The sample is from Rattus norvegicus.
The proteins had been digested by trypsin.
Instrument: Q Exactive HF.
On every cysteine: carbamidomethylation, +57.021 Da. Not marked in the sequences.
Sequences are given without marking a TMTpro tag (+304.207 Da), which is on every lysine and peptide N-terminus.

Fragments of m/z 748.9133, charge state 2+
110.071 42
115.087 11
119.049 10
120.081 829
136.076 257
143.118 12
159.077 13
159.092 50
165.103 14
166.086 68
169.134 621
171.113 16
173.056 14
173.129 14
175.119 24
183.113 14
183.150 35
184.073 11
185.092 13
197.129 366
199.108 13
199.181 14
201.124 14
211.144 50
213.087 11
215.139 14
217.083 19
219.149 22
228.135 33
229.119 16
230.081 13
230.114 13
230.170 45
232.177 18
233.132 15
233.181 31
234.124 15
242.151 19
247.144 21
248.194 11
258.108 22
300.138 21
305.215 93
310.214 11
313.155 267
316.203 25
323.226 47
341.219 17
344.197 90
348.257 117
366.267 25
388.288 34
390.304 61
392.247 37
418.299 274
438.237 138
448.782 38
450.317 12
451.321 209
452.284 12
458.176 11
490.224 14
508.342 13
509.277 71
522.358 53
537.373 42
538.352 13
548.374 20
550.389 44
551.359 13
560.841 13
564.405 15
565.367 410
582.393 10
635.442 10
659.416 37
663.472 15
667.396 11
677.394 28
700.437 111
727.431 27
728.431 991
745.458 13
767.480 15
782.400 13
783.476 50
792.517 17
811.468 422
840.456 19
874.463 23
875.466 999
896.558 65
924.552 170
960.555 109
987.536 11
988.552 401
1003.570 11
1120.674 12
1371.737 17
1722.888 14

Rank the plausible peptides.
LFYM(+15.99)IPVFF
Confidence: very high, 99%

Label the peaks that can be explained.
y1 at 166.086; y2 at 313.155; y4 at 509.277; b1 at 418.299; b2 at 565.367; b3 at 728.431; b4 at 875.466; b5 at 988.552; b4-CH4SO at 811.468; b5-CH4SO at 924.552; b7-CH4SO at 1120.674; a1 at 390.304; a2 at 537.373; a3 at 700.437; a5 at 960.555; int(PV-CO) at 169.134; int(IP-CO) at 183.150; int(PV) at 197.129; int(IP) at 211.144; int(VF-CO) at 219.149; int(VF) at 247.144; int(IPV) at 310.214; int(PVF) at 344.197; int(FYM(+15.99)) at 458.176; Imm-F at 120.081; Imm-Y at 136.076; cleaved tag at 305.215

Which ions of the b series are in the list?
b1, b2, b3, b4 and b5.

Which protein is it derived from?
Leukocyte receptor cluster member 4 (Mboat7, B5DFK0), residues 231 to 239 (other genes whose proteins hold it: 1).

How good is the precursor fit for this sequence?
Calculation gives m/z 748.9128, hence an error of +0.7 ppm.

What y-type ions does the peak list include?
y1, y2 and y4.